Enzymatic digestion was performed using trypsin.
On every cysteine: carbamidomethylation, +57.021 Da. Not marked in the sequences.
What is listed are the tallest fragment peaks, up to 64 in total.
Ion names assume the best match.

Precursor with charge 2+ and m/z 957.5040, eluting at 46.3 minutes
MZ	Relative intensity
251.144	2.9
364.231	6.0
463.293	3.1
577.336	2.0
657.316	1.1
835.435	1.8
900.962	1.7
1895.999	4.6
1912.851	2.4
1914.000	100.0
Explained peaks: 900.962 y18++, 364.231 b3 +IHI, 577.336 b6 +VGG, 835.435 b9 +GSN, 1914.000 precursor
Peptide matches:
1) IHIVGGGSNAGYLNELTAK: 0.60